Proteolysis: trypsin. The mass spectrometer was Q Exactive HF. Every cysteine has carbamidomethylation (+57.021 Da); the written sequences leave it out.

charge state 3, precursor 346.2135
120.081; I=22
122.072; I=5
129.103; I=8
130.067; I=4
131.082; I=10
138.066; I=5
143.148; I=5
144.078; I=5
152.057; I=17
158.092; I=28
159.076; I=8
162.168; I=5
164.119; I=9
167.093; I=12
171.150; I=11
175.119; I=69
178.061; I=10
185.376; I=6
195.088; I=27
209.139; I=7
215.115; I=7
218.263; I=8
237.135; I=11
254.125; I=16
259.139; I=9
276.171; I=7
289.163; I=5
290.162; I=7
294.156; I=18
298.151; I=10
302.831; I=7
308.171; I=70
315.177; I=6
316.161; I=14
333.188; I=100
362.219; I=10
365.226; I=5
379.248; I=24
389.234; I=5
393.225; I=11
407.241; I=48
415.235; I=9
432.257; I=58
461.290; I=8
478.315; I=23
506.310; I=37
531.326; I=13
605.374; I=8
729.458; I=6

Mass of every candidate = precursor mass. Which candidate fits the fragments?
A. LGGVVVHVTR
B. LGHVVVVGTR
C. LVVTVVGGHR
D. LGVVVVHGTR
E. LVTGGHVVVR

B, namely LGHVVVVGTR. b and y ions matched: 2 for A, 9 for B, 1 for C, 3 for D and 2 for E.

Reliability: 0.99
Marked peaks: [(131.082, "internal-GT-CO"), (158.092, "y1-NH3"), (159.076, "internal-GT"), (167.093, "internal-GH-CO"), (175.119, "y1"), (195.088, "internal-GH"), (209.139, "internal-HV-CO"), (237.135, "internal-HV"), (259.139, "y2-NH3"), (290.162, "b3-H2O"), (294.156, "internal-GHV"), (308.171, "b3"), (315.177, "y3-H2O"), (316.161, "y3-NH3"), (333.188, "y3"), (379.248, "a4"), (389.234, "b4-H2O"), (393.225, "internal-GHVV"), (407.241, "b4"), (415.235, "y4-NH3"), (432.257, "y4"), (478.315, "a5"), (506.310, "b5"), (531.326, "y5"), (605.374, "b6"), (729.458, "y7")]